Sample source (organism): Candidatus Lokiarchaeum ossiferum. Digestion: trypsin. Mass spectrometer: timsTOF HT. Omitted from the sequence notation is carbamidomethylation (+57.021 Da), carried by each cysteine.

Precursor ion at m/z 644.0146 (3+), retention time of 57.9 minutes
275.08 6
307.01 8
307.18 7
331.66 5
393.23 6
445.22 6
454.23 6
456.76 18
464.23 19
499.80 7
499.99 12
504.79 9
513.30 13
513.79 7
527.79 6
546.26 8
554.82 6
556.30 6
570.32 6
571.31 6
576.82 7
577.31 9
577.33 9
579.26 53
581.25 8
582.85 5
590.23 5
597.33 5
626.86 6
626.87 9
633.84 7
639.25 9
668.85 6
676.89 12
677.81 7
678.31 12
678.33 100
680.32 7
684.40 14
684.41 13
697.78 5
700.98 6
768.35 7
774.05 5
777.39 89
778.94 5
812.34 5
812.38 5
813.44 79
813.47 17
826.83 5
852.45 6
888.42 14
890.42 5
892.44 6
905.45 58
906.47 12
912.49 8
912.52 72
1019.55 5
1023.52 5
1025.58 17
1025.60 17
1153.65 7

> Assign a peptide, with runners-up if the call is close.
KLSNAGIEVIQVVDSAMR
Assignment confidence: 0.99

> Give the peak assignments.
678.33 -> y6, 777.39 -> y7, 813.44 -> b8, 912.52 -> b9, 905.45 -> y8, 579.26 -> y5, 464.23 -> y4, 456.76 -> b9^2, 1025.60 -> b10, 684.40 -> b7, 888.42 -> y8-NH3, 513.30 -> b10^2, 504.79 -> b10-NH3^2, 577.33 -> b11^2, 626.87 -> b12^2, 1153.65 -> b11, 571.31 -> b6

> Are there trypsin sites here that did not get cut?
n = 1; after K1.

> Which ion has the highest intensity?
For m/z 678.33, the assignment is y6: the last 6 residues (VDSAMR), charge 1+.

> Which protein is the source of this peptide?
Ribose 1,5-bisphosphate isomerase (NEF87_003641, A0ABY6HXR0), residues 171 to 188.

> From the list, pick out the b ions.
b6, b7, b8, b9, b10, b11 and b12.